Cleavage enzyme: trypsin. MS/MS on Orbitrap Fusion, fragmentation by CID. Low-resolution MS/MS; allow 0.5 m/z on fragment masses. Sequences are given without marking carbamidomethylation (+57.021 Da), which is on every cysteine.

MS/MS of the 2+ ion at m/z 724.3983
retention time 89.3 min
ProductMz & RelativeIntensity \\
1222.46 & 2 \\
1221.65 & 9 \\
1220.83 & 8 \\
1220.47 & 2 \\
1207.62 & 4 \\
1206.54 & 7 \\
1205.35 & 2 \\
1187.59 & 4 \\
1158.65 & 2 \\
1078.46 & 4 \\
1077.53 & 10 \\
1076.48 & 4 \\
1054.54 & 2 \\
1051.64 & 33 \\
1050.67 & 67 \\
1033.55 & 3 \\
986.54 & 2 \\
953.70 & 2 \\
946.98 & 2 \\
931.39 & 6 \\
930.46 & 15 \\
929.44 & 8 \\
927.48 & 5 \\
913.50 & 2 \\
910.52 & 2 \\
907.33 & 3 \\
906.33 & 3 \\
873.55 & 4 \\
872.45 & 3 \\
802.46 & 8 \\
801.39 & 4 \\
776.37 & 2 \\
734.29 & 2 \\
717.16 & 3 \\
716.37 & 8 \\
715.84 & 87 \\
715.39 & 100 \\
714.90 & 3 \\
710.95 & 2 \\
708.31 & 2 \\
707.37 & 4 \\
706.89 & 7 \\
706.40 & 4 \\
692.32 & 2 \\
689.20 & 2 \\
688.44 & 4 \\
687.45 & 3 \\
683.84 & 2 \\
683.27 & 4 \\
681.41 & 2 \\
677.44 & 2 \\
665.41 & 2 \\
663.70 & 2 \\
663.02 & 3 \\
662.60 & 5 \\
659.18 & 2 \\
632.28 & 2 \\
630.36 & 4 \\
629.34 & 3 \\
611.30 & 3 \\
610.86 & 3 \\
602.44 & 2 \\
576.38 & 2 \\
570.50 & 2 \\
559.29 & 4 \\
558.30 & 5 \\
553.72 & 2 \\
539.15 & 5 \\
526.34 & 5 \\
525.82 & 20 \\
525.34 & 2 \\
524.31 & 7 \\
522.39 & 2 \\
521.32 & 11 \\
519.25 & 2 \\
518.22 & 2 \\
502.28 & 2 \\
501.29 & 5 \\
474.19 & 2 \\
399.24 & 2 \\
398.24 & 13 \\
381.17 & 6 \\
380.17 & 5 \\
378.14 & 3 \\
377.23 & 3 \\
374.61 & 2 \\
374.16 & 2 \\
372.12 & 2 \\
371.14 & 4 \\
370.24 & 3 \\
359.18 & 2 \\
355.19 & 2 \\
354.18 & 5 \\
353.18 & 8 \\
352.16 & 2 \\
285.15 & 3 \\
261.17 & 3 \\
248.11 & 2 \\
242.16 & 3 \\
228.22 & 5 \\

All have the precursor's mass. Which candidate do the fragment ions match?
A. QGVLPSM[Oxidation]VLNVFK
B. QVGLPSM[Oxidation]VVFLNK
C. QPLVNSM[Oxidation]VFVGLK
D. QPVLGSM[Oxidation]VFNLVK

Option B. Matching the b and y ions to the spectrum gives 6 for A, 13 for B, 2 for C and 3 for D.

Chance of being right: 99%
Ion assignments:
228.22,b2
261.17,y2
285.15,b3
370.24,a4
381.17,b4-17
398.24,b4
399.24,b4+i
521.32,y4
522.39,y4+i
525.82,y9^2
715.39,parent-18^2
910.52,b9-17
927.48,b9
953.70,y8
1050.67,y9
1051.64,y9+i
1187.59,b11
1220.83,y11